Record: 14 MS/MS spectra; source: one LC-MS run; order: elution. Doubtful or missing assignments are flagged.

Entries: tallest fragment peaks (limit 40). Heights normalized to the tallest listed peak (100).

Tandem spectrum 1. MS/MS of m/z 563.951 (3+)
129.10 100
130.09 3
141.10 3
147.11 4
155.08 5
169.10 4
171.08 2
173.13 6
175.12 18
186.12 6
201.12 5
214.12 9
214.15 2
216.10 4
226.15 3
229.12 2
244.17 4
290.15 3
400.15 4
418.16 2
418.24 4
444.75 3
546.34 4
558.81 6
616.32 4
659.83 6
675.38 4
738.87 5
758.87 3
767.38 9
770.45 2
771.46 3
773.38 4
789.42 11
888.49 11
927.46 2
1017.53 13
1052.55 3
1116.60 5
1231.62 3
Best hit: (cam)-VGGTSDVEVNEKKDR
Conf.: 70%
Annotation: y1 175.12 | y2 290.15 | y3 418.24 | y4 546.34 | y5 675.38 | y6 789.42 | y7 888.49 | y7(2+) 444.75 | y8 1017.53 | y9 1116.60 | y9(2+) 558.81 | y10 1231.62 | y10(2+) 616.32 | y11(2+) 659.83 | y13(2+) 738.87 | y14(2+) 767.38 | b2 214.12 | y14-NH3(2+) 758.87 | a1 129.10 | a2 186.12 | VE-CO internal 201.12 | GGT internal 216.10 | VE internal 229.12

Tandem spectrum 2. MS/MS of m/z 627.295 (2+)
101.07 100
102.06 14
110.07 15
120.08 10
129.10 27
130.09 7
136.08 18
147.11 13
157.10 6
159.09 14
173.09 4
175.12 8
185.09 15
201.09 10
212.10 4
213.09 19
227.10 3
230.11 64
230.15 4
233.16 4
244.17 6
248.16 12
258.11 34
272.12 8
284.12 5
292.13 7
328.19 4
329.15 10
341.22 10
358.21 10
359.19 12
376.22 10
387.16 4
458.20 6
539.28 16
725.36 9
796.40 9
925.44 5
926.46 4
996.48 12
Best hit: (cam)-AEAEAWYQTK
Conf.: 70%
Annotation: y1 147.11 | y2 248.16 | y3 376.22 | y4 539.28 | y5 725.36 | y6 796.40 | y7 925.44 | y8 996.48 | b2 258.11 | b3 329.15 | y1-H2O 129.10 | y1-NH3 130.09 | y2-H2O 230.15 | y3-H2O 358.21 | y3-NH3 359.19 | a1 101.07 | a2 230.11 | EA-CO internal 173.09 | EA internal 201.09 | AEA internal 272.12 | YQ internal 292.13 | EAW internal 387.16 | imm(E) 102.06 | imm(Y) 136.08 | imm(W) 159.09

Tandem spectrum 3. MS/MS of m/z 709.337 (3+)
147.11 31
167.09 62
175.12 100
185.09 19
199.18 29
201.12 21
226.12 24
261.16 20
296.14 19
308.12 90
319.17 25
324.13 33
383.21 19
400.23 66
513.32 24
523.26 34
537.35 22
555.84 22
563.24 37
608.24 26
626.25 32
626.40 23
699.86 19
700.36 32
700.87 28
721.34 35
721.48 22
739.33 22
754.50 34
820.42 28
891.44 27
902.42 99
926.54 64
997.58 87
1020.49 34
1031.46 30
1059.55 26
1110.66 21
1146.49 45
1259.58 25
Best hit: (cam)-HESGASIKIDEPLEGSEDR
Conf.: 45%
Other possibilities: H(cam)ESGASIKIDEPLEGSEDR (30%)
The doubt is over which residue is modified.
Annotation (first sequence): y1 175.12 | y5 563.24 | y8 902.42 | y9 1031.46 | y10 1146.49 | y11 1259.58 | b2 324.13 | b6 626.25 | b6-H2O 608.24 | a1 167.09 | a2 296.14

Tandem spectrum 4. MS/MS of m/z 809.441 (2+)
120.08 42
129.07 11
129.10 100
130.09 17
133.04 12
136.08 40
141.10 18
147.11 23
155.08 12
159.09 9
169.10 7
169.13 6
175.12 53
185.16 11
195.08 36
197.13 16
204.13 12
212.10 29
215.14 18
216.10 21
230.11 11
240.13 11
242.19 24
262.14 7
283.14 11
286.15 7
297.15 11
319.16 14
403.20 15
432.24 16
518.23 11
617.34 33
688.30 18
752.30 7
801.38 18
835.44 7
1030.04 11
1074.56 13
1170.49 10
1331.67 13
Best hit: (cam)-VIDRELYQQLQR
Conf.: 35%
Annotation: y1 175.12 | y6 835.44 | y9(2+) 617.34 | b8 1074.56 | y2-NH3 286.15 | y10-NH3 1331.67 | a1 129.10 | a2 242.19 | imm(Y) 136.08

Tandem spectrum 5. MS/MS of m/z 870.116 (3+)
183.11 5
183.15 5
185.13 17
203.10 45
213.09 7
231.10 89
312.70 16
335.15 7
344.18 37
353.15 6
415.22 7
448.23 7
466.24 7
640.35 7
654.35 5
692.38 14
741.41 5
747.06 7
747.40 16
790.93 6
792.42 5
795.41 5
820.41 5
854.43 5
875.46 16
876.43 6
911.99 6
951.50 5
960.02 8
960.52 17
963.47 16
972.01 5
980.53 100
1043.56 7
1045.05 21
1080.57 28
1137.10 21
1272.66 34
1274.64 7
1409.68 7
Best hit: GEVVEGDPDKVLRMLYVWALC(cam)R at M+3
Conf.: 60%
Annotation: y2 335.15 | y3 448.23 | y8 1080.57 | y14(2+) 911.99 | y15(2+) 960.52 | y21(2+) 1274.64 | y15-H2O(2+) 951.50

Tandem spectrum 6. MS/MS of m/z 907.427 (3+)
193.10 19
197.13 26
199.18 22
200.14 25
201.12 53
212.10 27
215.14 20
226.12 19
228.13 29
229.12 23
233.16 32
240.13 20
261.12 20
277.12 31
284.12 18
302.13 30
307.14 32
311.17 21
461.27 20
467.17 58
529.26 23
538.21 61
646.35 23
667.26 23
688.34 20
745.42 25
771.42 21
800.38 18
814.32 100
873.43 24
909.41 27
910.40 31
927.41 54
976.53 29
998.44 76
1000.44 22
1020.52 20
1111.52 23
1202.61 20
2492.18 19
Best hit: VSDINFTLNTNESGNIALFEAC(cam)C(cam)K at M+3
Conf.: 80%
Annotation: y2 307.14 | y3 467.17 | y4 538.21 | y5 667.26 | y6 814.32 | y7 927.41 | y8 998.44 | y9 1111.52 | b3 302.13 | b5 529.26 | y7-H2O 909.41 | b3-H2O 284.12 | b8-NH3 873.43 | TL-H2O internal 197.13 | IN-CO internal 200.14 | DI-CO internal 201.12 | TL internal 215.14 | IN internal 228.13 | DI internal 229.12 | FE internal 277.12

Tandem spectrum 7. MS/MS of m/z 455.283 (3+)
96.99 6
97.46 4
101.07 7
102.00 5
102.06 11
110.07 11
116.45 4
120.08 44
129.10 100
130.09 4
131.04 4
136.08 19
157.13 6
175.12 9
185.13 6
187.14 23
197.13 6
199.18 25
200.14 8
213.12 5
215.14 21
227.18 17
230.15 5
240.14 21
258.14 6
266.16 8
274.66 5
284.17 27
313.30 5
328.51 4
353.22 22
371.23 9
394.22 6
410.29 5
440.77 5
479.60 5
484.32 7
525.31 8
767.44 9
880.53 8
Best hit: (cam)-VTLILELLQHK
Conf.: 70%
Annotation: y2 284.17 | y4 525.31 | y6 767.44 | y7 880.53 | y7(2+) 440.77 | b2 258.14 | b3 371.23 | b4 484.32 | y1-NH3 130.09 | y2-H2O 266.16 | y3-H2O 394.22 | b2-H2O 240.14 | b3-H2O 353.22 | a1 129.10 | a2 230.15 | TL-CO internal 187.14 | TL-H2O internal 197.13 | LI-CO internal 199.18 | TL internal 215.14 | LI internal 227.18 | imm(Q) 101.07 | imm(E) 102.06 | imm(H) 110.07

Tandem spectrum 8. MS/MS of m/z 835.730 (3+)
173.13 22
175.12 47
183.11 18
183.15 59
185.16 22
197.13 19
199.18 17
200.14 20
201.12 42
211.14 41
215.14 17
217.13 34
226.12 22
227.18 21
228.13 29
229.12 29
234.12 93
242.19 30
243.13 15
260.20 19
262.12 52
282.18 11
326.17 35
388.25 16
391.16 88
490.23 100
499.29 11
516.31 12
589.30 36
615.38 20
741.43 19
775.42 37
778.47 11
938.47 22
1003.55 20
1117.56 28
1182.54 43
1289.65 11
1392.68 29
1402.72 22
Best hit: (cam)-GFEVVYMTEPIDEYC(cam)VQQLK
Conf.: 75%
Annotation: y2 260.20 | y3 388.25 | y4 516.31 | y5 615.38 | y6 775.42 | y7 938.47 | y9 1182.54 | y11 1392.68 | b2 262.12 | b3 391.16 | b4 490.23 | b5 589.30 | y2-H2O 242.19 | y4-NH3 499.29 | a2 234.12 | PI-CO internal 183.15 | VQ-CO internal 200.14 | EV-CO internal 201.12 | PI internal 211.14 | VQ internal 228.13 | EV internal 229.12 | PID internal 326.17

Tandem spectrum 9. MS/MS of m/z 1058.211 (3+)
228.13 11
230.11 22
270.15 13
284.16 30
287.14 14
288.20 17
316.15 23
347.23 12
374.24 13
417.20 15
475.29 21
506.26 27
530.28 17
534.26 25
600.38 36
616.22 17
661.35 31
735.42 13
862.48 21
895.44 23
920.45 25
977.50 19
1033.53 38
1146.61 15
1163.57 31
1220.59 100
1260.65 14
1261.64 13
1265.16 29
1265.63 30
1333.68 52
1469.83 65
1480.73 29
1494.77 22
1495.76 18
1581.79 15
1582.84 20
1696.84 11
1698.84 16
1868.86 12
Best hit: LTSLDIPATYLTGDKTDSEATN(deam)IYLQLSK
Conf.: 45%
Annotation: y3 347.23 | y4 475.29 | y23(2+) 1265.63 | b5 530.28 | b3-H2O 284.16

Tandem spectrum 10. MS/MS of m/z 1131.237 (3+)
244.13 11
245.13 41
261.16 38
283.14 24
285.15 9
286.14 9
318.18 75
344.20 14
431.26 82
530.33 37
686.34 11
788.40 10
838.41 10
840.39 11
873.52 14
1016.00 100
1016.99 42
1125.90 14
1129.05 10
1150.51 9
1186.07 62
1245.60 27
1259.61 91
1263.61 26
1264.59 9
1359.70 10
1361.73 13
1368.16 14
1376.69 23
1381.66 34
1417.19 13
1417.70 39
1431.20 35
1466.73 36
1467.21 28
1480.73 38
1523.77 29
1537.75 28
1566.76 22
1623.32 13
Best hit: TLDSWRDEFLIQASPRDPENFPFVVLGNK at M+1
Conf.: 90%
Calculated monoisotopic mass: 3389.7044 Da
Taxon: Homo sapiens
Annotation: y2 261.16 | y3 318.18 | y4 431.26 | y5 530.33 | y8 873.52 | b9 1150.51 | b10 1263.61 | b11 1376.69 | b13(2+) 788.40 | b17(2+) 1016.00 | b19(2+) 1129.05 | b20(2+) 1186.07 | b21(2+) 1259.61 | b23(2+) 1381.66 | b24(2+) 1431.20 | b25(2+) 1480.73 | y2-NH3 244.13 | b10-H2O 1245.60 | FP internal 245.13 | LGN internal 285.15 | PFV internal 344.20

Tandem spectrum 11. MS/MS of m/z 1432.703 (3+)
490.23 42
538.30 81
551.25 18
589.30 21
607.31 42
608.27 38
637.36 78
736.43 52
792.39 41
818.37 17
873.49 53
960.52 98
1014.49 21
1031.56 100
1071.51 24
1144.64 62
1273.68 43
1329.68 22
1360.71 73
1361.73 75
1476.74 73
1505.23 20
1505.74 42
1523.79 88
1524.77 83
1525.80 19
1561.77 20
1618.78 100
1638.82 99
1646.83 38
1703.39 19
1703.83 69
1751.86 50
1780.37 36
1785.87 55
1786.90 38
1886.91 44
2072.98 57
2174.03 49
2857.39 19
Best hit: IM(ox)VMENVN(deam)KPQLWNIFNQVTMHSQDVRHHRFC(cam)LR at M+1
Conf.: 15%
Other possibilities: IM(ox)VMEN(deam)VNKPQLWNIFNQVTMHSQDVRHHRFC(cam)LR at M+1 (10%); IMVM(ox)ENVNKPQLWNIFNQVTMHSQDVRHHRFC(cam)LR at M+2 (5%); IM(ox)VMENVNKPQLWNIFNQVTMHSQDVRHHRFC(cam)LR at M+2 (5%)
Annotation (first sequence): y11 1523.79 | y24(2+) 1561.77 | y11-H2O 1505.74 | b13-NH3(2+) 792.39

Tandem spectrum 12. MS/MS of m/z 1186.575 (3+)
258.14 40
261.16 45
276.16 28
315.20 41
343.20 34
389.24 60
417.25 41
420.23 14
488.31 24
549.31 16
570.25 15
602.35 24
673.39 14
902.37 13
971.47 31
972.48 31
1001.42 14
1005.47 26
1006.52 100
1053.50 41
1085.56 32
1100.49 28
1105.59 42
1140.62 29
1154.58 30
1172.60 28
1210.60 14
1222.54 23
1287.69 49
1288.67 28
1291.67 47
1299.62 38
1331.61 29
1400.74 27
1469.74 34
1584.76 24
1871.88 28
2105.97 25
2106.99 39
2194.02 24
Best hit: ASALNSGDC(cam)FLLLSPHC(cam)C(cam)FLWVGEFANVIEK at M+3
Conf.: 85%
Calculated monoisotopic mass: 3553.6833 Da
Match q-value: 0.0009
Taxon: Homo sapiens
Annotation: y2 276.16 | y3 389.24 | y4 488.31 | y5 602.35 | y6 673.39 | y9 1006.52 | y10 1105.59 | y11 1291.67 | y15 1871.88 | y17(2+) 1053.50 | b4 343.20 | y2-H2O 258.14 | a4 315.20

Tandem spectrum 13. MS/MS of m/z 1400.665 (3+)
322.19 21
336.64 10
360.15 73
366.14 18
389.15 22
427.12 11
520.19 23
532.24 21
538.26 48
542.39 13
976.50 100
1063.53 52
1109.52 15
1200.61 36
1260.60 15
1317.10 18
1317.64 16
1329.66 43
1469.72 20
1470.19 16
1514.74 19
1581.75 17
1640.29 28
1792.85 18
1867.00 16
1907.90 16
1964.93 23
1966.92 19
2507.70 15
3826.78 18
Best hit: LDC(cam)PFDTAVQLAAYNLQAELGDYDLAEHSPELVSEFR at M+3
Conf.: 65%
Other possibilities: LDC(cam)PFDTAVQLAAYN(deam)LQAELGDYDLAEHSPELVSEFR at M+2 (20%); LDC(cam)PFDTAVQLAAYNLQ(deam)AELGDYDLAEHSPELVSEFR at M+2 (5%)
The extra dalton could be deamidation or an isotope peak.
Taxon: Homo sapiens
Annotation (first sequence): y2 322.19 | y4 538.26 | y8 976.50 | y9 1063.53 | y10 1200.61 | y11 1329.66 | b3 389.15 | b11 1260.60 | b16 1792.85 | PFD internal 360.15 | DC(cam)PF internal 520.19

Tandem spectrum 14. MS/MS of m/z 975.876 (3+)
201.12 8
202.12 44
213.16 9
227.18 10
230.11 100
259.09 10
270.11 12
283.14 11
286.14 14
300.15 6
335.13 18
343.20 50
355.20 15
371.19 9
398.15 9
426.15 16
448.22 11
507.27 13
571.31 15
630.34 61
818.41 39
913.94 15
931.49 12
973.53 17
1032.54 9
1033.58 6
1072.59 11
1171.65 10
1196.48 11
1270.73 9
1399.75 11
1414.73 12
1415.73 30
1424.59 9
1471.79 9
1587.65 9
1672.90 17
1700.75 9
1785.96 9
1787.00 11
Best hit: (cam)-TALLDAAGVASLLTTAEVVVTEIPKEEK
Conf.: 40%
Annotation: y5 630.34 | y8 973.53 | y9 1072.59 | y10 1171.65 | y11 1270.73 | y12 1399.75 | y15 1672.90 | y16 1785.96 | b2 230.11 | b3 343.20 | b5 571.31 | a2 202.12 | SL internal 201.12 | LL internal 227.18 | EE internal 259.09 | LDA internal 300.15 | PKE internal 355.20 | LDAA internal 371.19

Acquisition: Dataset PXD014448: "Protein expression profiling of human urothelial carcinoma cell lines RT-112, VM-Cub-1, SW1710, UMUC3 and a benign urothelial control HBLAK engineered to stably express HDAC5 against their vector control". The sample is from Homo sapiens. Sample details: strain: VM-CUB-1; material: cultured cells; genotype: empty vector control; health: urothelial carcinoma; medium: DMEM GlutaMAX with 10% fetal calf serum. The sample was digested using trypsin. MS/MS on Q Exactive, fragmentation by HCD.